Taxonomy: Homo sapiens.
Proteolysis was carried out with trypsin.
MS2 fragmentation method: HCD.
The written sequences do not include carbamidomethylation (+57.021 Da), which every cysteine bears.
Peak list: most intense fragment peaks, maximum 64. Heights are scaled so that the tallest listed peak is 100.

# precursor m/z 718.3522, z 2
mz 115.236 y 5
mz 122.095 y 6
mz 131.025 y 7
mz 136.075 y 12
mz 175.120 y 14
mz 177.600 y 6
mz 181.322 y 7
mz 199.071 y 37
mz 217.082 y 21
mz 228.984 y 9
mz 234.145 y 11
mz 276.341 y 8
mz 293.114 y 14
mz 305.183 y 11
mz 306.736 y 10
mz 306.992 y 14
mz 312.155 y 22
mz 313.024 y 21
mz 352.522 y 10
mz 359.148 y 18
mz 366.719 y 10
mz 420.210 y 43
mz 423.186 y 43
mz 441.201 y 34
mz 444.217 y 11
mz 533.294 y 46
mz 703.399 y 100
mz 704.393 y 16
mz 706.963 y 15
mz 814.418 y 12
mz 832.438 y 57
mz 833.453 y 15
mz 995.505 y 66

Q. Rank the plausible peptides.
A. [Gln->pyro-Glu]-QLSEYEGILDASK
Estimated confidence: firm

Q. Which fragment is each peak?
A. {"y7": 703.399, "y9": 995.505, "y8": 832.438, "y5": 533.294, "y4": 420.210, "b4-H2O": 423.186, "int SE-H2O": 199.071, "b4": 441.201, "b3": 312.155, "int SE": 217.082, "int EY": 293.114, "imm. Y": 136.075, "y2": 234.145, "y3": 305.183}